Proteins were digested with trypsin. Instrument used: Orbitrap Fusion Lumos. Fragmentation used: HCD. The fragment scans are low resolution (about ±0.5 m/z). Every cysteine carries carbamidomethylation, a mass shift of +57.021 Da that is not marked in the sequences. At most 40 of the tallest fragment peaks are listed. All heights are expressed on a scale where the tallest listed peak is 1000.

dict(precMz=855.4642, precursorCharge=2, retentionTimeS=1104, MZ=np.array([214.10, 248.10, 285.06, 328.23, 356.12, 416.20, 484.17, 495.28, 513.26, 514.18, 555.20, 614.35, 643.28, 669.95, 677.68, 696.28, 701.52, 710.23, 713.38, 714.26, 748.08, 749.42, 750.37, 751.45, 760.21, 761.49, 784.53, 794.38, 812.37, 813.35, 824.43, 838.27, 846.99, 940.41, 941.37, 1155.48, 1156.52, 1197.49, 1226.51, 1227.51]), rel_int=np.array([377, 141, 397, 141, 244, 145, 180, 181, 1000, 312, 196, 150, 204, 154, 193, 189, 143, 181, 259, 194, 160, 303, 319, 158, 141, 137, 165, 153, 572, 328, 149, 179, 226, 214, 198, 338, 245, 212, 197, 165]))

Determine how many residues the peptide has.
18 residues long.

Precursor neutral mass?
Neutral mass: 1708.914 Da; formula: (m/z − 1.00728) × 2.

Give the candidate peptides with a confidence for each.
- AAAAAQASQKPTTPPATK, probability 99%

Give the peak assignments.
214.10  b3
248.10  y2
285.06  b4
356.12  b5
416.20  y4
484.17  b6
495.28  y5-H2O
513.26  y5
514.18  y5 iso1
555.20  b7
614.35  y6
696.28  b15(2+)
713.38  y14(2+)
784.53  y16(2+)
794.38  y8-H2O
812.37  y8
813.35  y8 iso1
940.41  y9
1155.48  y11
1156.52  y11 iso1
1197.49  b13
1226.51  y12
1227.51  y12 iso1

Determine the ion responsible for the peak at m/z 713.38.
m/z: 713.38 | Ion: y14(2+) | Description: the last 14 residues (AQASQKPTTPPATK), charge 2+

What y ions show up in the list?
y2, y4, y5, y6, y8, y9, y11, y12, y14 and y16.

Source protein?
ATP synthase subunit beta (A0A913WY50), residues 51 to 68.

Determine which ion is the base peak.
The identity of the m/z 513.26 peak is y5: the last 5 residues (PPATK), charge 1+.